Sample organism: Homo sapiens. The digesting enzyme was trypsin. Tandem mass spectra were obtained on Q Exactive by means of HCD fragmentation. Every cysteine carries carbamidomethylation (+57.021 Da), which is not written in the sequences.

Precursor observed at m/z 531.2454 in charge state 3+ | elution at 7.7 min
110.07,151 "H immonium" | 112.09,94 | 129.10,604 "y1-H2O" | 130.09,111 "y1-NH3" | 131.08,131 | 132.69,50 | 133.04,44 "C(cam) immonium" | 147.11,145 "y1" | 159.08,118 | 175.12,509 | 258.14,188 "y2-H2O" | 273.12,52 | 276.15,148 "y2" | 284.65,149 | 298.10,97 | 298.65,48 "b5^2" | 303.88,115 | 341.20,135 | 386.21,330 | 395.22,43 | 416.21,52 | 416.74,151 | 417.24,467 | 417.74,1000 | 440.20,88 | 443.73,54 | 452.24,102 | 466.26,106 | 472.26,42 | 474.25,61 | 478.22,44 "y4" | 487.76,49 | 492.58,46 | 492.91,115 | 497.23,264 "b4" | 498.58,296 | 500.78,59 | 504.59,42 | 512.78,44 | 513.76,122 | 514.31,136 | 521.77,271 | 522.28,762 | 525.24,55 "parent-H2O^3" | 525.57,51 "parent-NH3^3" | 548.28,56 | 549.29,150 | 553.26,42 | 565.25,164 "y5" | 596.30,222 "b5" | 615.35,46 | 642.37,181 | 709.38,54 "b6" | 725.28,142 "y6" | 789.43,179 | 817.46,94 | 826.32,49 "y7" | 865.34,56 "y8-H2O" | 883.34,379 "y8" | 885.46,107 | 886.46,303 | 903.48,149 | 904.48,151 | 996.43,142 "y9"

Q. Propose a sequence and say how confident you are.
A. AKCHVIGTCSSDEK (high)